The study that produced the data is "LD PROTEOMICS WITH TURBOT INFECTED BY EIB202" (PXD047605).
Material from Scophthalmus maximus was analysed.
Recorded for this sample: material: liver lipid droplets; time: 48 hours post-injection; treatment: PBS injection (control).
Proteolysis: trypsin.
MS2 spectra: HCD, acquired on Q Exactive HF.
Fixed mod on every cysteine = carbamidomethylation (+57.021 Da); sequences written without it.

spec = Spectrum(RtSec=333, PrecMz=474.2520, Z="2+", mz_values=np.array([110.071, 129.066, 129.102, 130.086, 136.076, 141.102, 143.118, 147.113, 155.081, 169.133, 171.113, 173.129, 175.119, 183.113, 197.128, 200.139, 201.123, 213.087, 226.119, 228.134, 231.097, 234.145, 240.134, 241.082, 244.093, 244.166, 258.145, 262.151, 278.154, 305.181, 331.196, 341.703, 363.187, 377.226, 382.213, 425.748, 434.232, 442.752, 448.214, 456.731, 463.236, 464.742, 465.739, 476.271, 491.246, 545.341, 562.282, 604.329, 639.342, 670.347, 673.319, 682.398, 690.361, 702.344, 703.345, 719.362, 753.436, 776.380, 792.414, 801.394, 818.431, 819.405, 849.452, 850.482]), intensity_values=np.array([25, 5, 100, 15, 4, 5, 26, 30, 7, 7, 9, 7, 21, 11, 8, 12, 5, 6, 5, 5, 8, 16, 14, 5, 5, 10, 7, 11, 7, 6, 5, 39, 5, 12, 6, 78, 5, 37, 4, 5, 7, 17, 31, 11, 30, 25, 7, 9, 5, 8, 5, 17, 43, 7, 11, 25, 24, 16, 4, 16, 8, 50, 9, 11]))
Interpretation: KEGGLGQMK [very high, 99%]
PTMs: none
Formula: C39H70N12O13S
Calculated mass: 946.4906 Da
Explained intensity: 34%
Cleavages seen: 5 of 8
Residues whose order the peaks leave open: G3-L5, G6-Q7
Peaks accounted for:
129.102	y1-H2O
130.086	y1-NH3
147.113	y1
228.134	int. GGL
240.134	b2-H2O
244.093	int. EGG
258.145	b2
278.154	y2
463.236	y4
465.739	parent-NH3++
670.347	b7
690.361	y7
801.394	b8
819.405	y8